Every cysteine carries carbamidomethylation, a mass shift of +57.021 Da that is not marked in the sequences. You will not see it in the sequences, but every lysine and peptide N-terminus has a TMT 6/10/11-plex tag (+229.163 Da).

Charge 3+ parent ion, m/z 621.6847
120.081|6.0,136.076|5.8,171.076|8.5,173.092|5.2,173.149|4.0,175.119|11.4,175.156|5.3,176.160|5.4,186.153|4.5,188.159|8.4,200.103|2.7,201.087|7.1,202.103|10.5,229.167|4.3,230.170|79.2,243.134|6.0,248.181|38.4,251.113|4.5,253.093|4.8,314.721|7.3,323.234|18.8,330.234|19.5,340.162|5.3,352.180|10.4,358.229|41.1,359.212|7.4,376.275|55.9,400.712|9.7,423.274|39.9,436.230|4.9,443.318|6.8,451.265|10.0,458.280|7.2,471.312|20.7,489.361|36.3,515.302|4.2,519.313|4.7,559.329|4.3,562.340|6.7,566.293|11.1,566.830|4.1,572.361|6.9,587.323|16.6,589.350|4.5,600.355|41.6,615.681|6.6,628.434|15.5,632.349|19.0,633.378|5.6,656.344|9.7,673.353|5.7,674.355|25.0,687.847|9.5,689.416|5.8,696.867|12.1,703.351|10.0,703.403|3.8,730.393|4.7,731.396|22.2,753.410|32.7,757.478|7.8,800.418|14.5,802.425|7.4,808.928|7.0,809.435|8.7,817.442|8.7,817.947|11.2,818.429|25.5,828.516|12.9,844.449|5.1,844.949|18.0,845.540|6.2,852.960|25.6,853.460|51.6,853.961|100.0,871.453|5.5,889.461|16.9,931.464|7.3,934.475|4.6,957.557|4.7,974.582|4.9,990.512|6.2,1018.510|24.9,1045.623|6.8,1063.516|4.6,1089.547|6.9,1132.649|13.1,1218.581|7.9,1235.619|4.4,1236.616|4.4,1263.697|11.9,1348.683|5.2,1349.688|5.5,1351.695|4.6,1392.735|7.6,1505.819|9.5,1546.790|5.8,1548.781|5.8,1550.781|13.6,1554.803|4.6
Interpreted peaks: 173.092 int(AE-CO), 201.087 int(AE), 230.170 cleaved tag, 243.134 int(LE), 314.721 y3-NH3^2, 323.234 y3^2, 330.234 a1, 358.229 b1, 376.275 y1, 423.274 y5^2, 443.318 a2, 471.312 b2, 489.361 y2, 566.830 y8^2, 572.361 a3, 600.355 b3, 615.681 p-H2O^3, 628.434 y3-NH3, 632.349 y9^2, 687.847 b10^2, 696.867 y10^2, 703.403 a4, 731.396 b4, 753.410 y11^2, 757.478 y4-NH3, 800.418 b5-H2O, 818.429 b5, 828.516 y5-NH3, 845.540 y5, 871.453 b6-H2O, 889.461 b6, 957.557 y6-NH3, 974.582 y6, 990.512 a7, 1018.510 b7, 1045.623 y7, 1089.547 b8, 1132.649 y8, 1218.581 b9, 1263.697 y9, 1392.735 y10, 1505.819 y11
Top candidate: QLEMSAEAERLK (very high, 99%)
Elemental formula: C74[13C]8H141N19[15N]2O25S
Monoisotopic mass: 1862.0337 Da
Share of listed intensity explained: 54%
Species: Homo sapiens
Precursor neutral mass: 1862.032 Da
Residues the ladder does not order: none

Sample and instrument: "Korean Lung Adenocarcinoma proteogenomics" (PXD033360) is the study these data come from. The specimen is from Homo sapiens. Sample details: material: lung tissue; clinical group: never-smoker lung adenocarcinoma without EGFR or ALK alteration; extract: tryptic peptides, high-pH reversed-phase fraction, global proteome; fraction: 11. The proteins had been digested by trypsin. Instrument: Q Exactive; fragmentation: HCD.